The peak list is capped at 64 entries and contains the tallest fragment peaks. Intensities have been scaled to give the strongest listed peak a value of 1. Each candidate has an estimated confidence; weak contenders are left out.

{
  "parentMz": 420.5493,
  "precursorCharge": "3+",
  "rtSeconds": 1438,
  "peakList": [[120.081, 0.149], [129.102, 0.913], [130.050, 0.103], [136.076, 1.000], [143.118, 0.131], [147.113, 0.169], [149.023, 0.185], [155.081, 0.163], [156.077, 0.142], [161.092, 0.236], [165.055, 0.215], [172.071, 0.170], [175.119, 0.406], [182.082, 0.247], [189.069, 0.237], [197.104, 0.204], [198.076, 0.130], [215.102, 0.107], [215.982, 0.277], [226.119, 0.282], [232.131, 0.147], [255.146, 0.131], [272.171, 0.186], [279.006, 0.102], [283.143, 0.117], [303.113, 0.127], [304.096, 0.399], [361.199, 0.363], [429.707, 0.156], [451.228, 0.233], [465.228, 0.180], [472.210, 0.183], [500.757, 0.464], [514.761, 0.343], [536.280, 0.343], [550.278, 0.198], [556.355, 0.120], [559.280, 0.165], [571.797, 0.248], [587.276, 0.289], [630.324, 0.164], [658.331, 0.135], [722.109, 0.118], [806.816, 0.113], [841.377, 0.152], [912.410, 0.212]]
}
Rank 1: GREETREAVAAA, 90%
Modifications: none
Cleavages seen: 5 of 11
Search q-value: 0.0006
Observed mass: 1258.626 Da
Ions assigned: {"161.092": "y2", "197.104": "b2-NH3", "232.131": "y3", "429.707": "b7(2+)", "465.228": "b8(2+)", "472.210": "b4", "514.761": "b9(2+)", "550.278": "b10(2+)", "630.324": "prec(2+)", "841.377": "b7-NH3", "912.410": "b8-NH3"}

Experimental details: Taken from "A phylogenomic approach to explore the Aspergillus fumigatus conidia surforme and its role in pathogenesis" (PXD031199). Cleaved with trypsin. Spectra were acquired on Q Exactive HF.